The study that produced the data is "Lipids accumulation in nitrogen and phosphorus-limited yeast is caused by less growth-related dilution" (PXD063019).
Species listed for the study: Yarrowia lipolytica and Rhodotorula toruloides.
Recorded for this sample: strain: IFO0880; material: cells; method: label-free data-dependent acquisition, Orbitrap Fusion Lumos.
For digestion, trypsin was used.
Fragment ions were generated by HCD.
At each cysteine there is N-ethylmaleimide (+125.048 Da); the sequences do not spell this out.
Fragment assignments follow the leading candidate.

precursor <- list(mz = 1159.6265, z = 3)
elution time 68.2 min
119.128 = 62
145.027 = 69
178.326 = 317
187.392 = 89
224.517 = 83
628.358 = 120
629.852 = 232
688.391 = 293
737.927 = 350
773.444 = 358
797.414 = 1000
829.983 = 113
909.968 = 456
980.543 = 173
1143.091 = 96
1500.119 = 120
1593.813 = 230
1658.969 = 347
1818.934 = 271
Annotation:
628.358 y6
980.543 y10
1593.813 y17
797.414 y17²⁺
1818.934 y19
909.968 y19²⁺
688.391 b14²⁺
737.927 b15²⁺
773.444 b16²⁺
1658.969 b17
829.983 b17²⁺
629.852 b13-H2O²⁺
Interpretation: RALPTPPTQAATAVVALPQPPSSASSPPSAPVSPTK
Confidence in the match: 0.60